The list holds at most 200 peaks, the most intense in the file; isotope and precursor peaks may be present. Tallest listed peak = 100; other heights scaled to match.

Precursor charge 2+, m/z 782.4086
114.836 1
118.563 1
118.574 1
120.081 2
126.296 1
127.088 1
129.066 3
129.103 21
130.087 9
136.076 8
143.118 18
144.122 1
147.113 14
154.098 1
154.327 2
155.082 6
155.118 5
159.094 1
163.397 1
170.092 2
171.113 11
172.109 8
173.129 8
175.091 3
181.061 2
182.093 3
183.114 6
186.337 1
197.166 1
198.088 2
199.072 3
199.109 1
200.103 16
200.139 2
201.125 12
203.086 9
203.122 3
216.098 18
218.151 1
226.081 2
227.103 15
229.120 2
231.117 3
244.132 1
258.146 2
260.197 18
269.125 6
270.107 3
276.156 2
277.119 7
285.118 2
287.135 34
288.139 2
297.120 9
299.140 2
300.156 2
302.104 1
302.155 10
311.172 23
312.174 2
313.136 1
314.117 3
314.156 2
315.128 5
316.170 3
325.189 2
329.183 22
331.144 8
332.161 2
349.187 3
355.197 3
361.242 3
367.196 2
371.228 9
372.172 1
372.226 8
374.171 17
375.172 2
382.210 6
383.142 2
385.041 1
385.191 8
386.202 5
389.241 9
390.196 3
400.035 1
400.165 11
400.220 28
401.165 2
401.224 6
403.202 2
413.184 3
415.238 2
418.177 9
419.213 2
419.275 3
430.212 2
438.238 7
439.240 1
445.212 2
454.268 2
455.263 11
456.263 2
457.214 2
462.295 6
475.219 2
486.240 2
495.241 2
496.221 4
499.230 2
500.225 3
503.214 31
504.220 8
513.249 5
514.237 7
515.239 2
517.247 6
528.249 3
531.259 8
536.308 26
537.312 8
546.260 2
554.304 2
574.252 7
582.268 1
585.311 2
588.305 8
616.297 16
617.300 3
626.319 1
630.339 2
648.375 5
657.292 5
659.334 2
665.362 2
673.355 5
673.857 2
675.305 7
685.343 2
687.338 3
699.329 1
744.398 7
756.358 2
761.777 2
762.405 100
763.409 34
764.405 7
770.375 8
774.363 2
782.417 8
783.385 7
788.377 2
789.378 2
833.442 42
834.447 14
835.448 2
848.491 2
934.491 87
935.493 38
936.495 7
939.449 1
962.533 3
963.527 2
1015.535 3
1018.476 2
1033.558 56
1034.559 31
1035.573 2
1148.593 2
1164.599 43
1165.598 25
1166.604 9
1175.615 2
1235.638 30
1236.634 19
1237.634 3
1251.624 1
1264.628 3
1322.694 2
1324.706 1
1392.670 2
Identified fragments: y1 = 147.113, y2 = 260.197, y3 = 389.241, y4 = 536.308, y6 = 762.405, y7 = 833.442, y8 = 934.491, y9 = 1033.558, y10 = 1164.599, y11 = 1235.638, b2 = 201.125, b3 = 329.183, b4 = 400.220, b5 = 531.259, y1-18 = 129.103, y1-17 = 130.087, y3-18 = 371.228, y6-18 = 744.398, b2-18 = 183.114, b3-18 = 311.172, b4-18 = 382.210, b5-18 = 513.249, b5-17 = 514.237, a2 = 173.129, a4 = 372.226, int(QA-28) = 172.109, int(AM-28) = 175.091, int(SQ-18) = 198.088, int(PE-28) = 199.109, int(QA) = 200.103, int(AM) = 203.086, int(MV-28) = 203.122, int(SQ) = 216.098, int(PE) = 227.103, int(MV) = 231.117, int(SQA-18) = 269.125, int(EF) = 277.119, int(SQA) = 287.135, int(AMV) = 302.155, int(QAM) = 331.144, int(PEF) = 374.171, int(AMVT) = 403.202, int(SQAM) = 418.177, int(QAMV) = 430.212, int(APEF) = 445.212, int(PEFE) = 503.214, int(PEFEL) = 616.297, imm(F) = 120.081, int(SQA) isotope = 288.139, b3-18 isotope = 312.174, int(PEF) isotope = 375.172, b4 isotope = 401.224, int(PEFE) isotope = 504.220, b5-17 isotope = 515.239, y4 isotope = 537.312, int(PEFEL) isotope = 617.300, y6 isotope = 763.409, y7 isotope = 834.447, y7 2nd isotope = 835.448, y8 isotope = 935.493, y8 2nd isotope = 936.495, y9 isotope = 1034.559, y10 isotope = 1165.598, y10 2nd isotope = 1166.604, y11 isotope = 1236.634, y11 2nd isotope = 1237.634
Best candidate: LSQAMVTAPEFELK
Confidence: 99%
Other contenders: none in contention
Modified residues: none; Theoretical neutral mass: 1562.8014 Da; Explained intensity: 74%; Bonds covered: 11 of 13; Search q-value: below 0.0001; Protein match: PDZ and LIM domain protein Zasp (Zasp52, A1ZA47); Residues: 942-955; Precursor neutral mass: 1562.803 Da; Residues the ladder does not order: L1-S2, P9-E10

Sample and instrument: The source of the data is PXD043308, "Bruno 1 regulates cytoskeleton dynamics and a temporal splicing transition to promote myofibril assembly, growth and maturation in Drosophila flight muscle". organism=Drosophila melanogaster. Sample details: material: flight muscle. Protease used: trypsin. These are HCD spectra acquired on Q Exactive HF.